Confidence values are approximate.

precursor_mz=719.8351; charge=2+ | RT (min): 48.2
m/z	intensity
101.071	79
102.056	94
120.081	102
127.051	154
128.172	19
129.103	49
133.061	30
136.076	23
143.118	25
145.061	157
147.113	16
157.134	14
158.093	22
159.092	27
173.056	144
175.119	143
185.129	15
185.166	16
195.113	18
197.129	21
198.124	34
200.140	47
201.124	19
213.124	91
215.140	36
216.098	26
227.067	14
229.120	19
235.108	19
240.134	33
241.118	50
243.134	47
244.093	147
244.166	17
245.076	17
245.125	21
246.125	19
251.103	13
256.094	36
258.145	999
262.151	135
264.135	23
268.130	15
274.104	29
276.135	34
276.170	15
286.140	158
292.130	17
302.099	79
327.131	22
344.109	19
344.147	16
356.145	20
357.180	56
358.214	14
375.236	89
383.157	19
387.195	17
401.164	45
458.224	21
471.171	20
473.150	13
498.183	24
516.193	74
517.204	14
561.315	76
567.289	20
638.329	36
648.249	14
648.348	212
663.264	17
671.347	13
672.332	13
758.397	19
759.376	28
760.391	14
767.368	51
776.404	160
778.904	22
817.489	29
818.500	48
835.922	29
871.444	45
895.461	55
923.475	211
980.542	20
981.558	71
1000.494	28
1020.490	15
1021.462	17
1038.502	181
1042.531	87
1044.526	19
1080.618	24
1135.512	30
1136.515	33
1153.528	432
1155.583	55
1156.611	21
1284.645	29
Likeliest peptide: [Carbamidomethyl]-DLDDFQSWLSR
Assignment confidence: moderate
Other candidates: D[Carbamidomethyl]LDDFQSWLSR - very weak
Localization is not certain.
What each peak is (top candidate):
m/z 258.145: a(2)
m/z 1153.528: y(9)
m/z 648.348: y(5)
m/z 923.475: y(7)
m/z 1038.502: y(8)
m/z 776.404: y(6)
m/z 286.140: b(2)
m/z 145.061: a(1)
m/z 173.056: b(1)
m/z 175.119: y(1)
m/z 262.151: y(2)
m/z 120.081: Imm-F
m/z 375.236: y(3)
m/z 101.071: Imm-Q
m/z 561.315: y(4)
m/z 516.193: b(4)
m/z 401.164: b(3)
m/z 276.135: int. FQ
m/z 1136.515: y(9)-H2O iso1
m/z 1135.512: y(9)-H2O
m/z 759.376: y(6)-NH3
m/z 159.092: Imm-W
m/z 216.098: int. QS
m/z 498.183: b(4)-H2O
m/z 158.093: y(1)-NH3
m/z 245.125: y(2)-NH3
m/z 758.397: y(6)-H2O
m/z 383.157: b(3)-H2O
m/z 201.124: int. LS
m/z 229.120: int. LD
m/z 663.264: b(5)
m/z 344.147: int. LDD
m/z 268.130: b(2)-H2O
m/z 1020.490: y(8)-H2O

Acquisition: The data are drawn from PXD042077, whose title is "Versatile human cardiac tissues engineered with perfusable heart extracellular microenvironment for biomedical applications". Taxon: Sus scrofa domesticus. Sample conditions: material: decellularized heart extracellular matrix hydrogel. enzyme=trypsin. Tandem mass spectra were obtained on Q Exactive HF by means of HCD fragmentation.